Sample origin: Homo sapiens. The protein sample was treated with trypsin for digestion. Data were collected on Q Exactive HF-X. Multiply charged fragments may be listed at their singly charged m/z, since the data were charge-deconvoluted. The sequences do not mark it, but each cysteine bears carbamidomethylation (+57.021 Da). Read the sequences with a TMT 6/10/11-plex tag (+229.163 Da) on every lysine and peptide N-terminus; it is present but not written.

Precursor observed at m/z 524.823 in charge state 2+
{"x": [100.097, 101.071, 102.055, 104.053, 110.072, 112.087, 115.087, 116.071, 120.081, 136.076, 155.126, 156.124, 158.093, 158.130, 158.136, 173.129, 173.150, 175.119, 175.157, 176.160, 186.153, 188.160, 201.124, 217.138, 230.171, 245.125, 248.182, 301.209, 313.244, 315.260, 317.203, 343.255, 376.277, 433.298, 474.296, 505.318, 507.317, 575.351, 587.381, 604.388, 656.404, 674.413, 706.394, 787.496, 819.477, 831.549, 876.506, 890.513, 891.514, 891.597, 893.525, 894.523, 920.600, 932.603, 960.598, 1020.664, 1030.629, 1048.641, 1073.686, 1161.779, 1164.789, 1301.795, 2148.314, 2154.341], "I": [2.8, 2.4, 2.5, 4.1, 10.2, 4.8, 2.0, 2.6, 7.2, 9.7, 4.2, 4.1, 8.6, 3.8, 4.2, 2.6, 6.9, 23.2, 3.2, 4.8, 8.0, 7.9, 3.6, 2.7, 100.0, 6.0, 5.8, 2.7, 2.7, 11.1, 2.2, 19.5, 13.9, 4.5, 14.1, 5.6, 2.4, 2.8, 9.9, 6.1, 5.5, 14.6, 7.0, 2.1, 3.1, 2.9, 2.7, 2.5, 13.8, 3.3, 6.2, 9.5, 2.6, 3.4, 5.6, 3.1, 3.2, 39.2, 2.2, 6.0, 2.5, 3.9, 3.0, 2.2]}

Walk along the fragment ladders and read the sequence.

Precursor m/z 524.823, charge 2+, neutral mass 1047.631 Da.

In the y series, reading runs from the C-terminus and begins at water plus a proton (19.018):
y1 175.119: +156.101 = R
y ion 575.351: +400.232 = residues not identified by this step
y ion 706.394: +131.043 = M
Going from the last y ion to the whole peptide (MH+): 342.24 = L/I with the terminal +229.16

For the b series, read from the N-terminus and start from a proton (1.007):
b1 343.255: +342.248 = L/I with the terminal +229.16
b2 474.296: +131.041 = M
b3 587.381: +113.085 = L/I
b4 674.413: +87.032 = S
b5 787.496: +113.083 = L/I
What remains between the final b ion and the whole peptide (MH+, less water)? 243.13 = a gap that could be R + S

Given the precursor mass, the b ion at 787.496 and the y ion at 175.119 break bonds that are 87.03 apart: S

The match is the peptide IMLSLSR. Its calculated mass is 1047.631 Da. Note that the steps do not separate L from I.

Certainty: 0.98
Peak assignments: [(104.05, "immonium M"), (112.09, "immonium R-17"), (158.09, "y1-17"), (175.12, "y1"), (230.17, "intact tag"), (245.13, "y2-17"), (315.26, "a1"), (343.26, "b1"), (474.30, "b2"), (575.35, "y5"), (587.38, "b3"), (656.40, "b4-18"), (674.41, "b4"), (706.39, "y6"), (787.50, "b5"), (1048.64, "parent")]